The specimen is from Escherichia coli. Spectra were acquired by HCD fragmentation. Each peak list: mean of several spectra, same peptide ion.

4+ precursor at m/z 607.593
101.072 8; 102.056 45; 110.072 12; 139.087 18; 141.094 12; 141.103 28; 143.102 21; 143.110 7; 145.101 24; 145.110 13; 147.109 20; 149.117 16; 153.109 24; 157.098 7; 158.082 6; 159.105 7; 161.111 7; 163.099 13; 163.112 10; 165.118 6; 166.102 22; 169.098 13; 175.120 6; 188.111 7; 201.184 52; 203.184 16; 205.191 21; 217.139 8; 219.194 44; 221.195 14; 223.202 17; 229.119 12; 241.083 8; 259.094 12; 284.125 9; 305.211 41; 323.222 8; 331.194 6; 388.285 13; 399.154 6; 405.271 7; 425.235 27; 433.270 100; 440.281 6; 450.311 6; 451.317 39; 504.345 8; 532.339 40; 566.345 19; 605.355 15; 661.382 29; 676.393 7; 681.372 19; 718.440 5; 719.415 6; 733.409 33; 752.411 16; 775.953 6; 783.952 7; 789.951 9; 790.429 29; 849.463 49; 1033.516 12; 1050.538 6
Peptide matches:
- (itraq8)-QVEEAGDK(itraq8)LPADDK(itraq8)	99%
PTMs: an iTRAQ 8-plex tag on the N-terminus, an iTRAQ 8-plex tag on K8 and an iTRAQ 8-plex tag on K14 | Calculated mass: 2426.3421 Da | Matched intensity: 50% | Bonds covered: 12 of 13 | From protein: Chaperone protein DnaK (dnaK, P0A6Y8) | Species: Escherichia coli | Residues whose order the peaks leave open: G6-D7
Fragment assignments: 101.072 = immonium Q, 102.056 = immonium E, 284.125 = internal PAD, 305.211 = tag ion, 399.154 = internal PADD, 425.235 = y5(2+), 433.270 = b1, 451.317 = y1, 504.345 = a2, 532.339 = b2, 566.345 = y2, 605.355 = internal GDK(itraq8), 661.382 = b3, 676.393 = internal AGDK(itraq8), 681.372 = y3, 718.440 = internal GDK(itraq8)L, 733.409 = b8(2+), 752.411 = y4, 783.952 = y9(2+), 789.951 = b9(2+), 790.429 = b4, 849.463 = y5, 1033.516 = b7